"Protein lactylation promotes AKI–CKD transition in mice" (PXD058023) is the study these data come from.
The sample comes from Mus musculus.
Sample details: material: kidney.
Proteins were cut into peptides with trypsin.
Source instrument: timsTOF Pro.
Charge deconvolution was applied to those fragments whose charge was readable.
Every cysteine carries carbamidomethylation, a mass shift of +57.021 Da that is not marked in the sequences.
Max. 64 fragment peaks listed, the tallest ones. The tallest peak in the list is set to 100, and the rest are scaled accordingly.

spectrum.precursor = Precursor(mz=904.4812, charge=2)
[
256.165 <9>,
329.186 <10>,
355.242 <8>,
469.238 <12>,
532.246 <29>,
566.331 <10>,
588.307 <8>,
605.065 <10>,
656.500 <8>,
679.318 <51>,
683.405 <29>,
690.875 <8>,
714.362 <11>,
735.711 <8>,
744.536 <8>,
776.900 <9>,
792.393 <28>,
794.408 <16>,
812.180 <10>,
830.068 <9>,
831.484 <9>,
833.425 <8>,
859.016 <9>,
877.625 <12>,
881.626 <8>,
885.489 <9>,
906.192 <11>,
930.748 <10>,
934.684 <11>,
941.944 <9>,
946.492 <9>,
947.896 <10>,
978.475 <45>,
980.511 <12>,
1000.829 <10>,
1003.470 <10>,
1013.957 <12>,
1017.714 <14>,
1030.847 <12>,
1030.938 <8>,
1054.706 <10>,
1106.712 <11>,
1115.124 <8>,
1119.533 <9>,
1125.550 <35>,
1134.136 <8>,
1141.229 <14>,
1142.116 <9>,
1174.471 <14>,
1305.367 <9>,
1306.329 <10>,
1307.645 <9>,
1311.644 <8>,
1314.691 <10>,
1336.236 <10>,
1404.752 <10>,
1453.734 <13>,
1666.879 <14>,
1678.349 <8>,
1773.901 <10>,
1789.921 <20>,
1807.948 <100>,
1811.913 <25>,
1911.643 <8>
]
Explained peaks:
y5+ 532.246
y6+ 679.318
y7+ 792.393
y8+ 978.475
y9+ 1125.550
y11+ 1453.734
y12++ 776.900
y13++ 833.425
b3+ 256.165
b6+ 683.405
precursor+ 1807.948
Best hit: AALVNK[+86.0368]FWLFGGNER, 90%
Matched intensity: 39%; Bond coverage: 8 of 14; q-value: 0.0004; Protein's organism: Mus musculus; Specificity: one end was not made by the enzyme; Order taken from the database: N5-K6, G11-R15